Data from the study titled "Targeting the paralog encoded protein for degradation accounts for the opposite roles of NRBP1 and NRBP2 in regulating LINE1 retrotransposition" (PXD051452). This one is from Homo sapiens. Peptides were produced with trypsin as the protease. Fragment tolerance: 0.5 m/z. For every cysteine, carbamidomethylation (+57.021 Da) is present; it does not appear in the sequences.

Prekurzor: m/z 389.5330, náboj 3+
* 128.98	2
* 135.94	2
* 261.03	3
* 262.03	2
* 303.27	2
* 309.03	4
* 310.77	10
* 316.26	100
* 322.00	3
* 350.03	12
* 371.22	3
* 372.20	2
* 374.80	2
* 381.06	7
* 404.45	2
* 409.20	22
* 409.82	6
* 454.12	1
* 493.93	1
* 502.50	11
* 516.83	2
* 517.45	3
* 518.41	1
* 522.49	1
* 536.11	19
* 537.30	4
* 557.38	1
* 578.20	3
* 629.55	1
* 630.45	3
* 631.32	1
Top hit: YWADIKENK (prob. 0.98)
PTMs: none | Chemical formula: C54H79N13O16 | Calculated monoisotopic mass: 1165.5768 Da | Matched intensity: 75% | Cleavages seen: 4 of 8 | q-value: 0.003 | From protein: Nuclear receptor-binding protein (NRBP1, Q9UHY1) | Protein positions: 135-143 | Neutral mass: 1165.577 Da
Annotated peaks:
- y1-H2O+, 128.98
- y2+, 261.03
- y5++, 316.26
- a2+, 322.00
- b2+, 350.03
- y7++, 409.20
- y8++, 502.50
- b4+, 536.11
- b4+ 13C, 537.30